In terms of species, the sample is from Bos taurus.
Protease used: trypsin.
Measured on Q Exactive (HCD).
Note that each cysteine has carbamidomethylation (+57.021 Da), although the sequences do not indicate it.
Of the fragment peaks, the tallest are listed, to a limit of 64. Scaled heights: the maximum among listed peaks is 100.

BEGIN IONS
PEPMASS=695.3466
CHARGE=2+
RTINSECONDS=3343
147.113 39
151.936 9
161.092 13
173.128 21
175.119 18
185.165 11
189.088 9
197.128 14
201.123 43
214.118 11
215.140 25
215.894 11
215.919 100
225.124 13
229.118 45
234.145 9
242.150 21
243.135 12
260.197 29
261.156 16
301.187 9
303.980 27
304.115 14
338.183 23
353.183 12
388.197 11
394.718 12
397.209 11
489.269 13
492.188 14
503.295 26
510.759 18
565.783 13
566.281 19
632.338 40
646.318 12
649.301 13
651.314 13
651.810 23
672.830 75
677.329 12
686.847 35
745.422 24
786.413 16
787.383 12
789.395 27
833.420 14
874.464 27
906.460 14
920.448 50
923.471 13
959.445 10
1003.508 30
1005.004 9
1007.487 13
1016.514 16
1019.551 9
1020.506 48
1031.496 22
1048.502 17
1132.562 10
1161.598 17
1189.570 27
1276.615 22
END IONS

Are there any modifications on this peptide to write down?
No reportable modification.

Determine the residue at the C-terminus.
R (arginine).

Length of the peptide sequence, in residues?
12 residues in total.

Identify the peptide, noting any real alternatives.
ISGEEELESLQR (99%)

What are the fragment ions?
201.12 b2, 632.34 y5, 1003.51 y8, 1189.57 y10, 874.46 y7, 503.30 y4, 745.42 y6, 1276.62 y11, 173.13 a2, 175.12 y1, 1132.56 y9

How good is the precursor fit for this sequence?
Calculation gives m/z 695.3464, hence an error of +0.2 ppm.

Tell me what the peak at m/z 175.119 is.
The signal at m/z 175.119 is annotated y1: the last residue (R), charge 1+.

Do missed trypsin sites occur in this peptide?
No missed cleavages.